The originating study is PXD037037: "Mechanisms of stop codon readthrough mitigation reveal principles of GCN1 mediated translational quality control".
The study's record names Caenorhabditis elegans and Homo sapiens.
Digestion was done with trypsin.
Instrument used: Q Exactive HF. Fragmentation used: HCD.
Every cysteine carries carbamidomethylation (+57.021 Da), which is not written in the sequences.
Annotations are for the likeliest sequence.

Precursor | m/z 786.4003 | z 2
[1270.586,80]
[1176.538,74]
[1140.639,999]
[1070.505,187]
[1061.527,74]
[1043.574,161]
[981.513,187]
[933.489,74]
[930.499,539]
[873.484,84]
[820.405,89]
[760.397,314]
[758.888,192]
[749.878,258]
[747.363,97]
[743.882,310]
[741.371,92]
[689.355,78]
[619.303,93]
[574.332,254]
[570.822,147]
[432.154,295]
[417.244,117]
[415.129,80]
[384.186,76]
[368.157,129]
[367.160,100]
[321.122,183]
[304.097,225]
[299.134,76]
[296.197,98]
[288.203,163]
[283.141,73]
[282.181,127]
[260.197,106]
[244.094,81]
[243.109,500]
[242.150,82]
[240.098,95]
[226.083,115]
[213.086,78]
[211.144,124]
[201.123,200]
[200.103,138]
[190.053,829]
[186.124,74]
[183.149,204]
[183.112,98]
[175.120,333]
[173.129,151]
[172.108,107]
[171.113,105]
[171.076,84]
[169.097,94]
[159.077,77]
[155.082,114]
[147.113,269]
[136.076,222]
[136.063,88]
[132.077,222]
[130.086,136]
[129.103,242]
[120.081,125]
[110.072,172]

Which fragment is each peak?
* 129.103 = y1-H2O
* 130.086 = y1-NH3
* 147.113 = y1
* 190.053 = b1
* 240.098 = b2-CH4SO
* 242.150 = internal GIA
* 304.097 = b2
* 368.157 = b3-CH4SO
* 415.129 = b3-NH3
* 432.154 = b3
* 570.822 = y11++
* 574.332 = y5
* 689.355 = y6
* 760.397 = y7
* 873.484 = y8
* 930.499 = y9
* 1043.574 = y10
* 1140.639 = y11

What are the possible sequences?
1. [+42.0106]-M[+15.9949]NQPIGIADSSRPK [99%]

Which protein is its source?
Nicotinic receptor-associated protein 1 (nra-1, Q9XUB9, Caenorhabditis elegans), residues 1 to 14.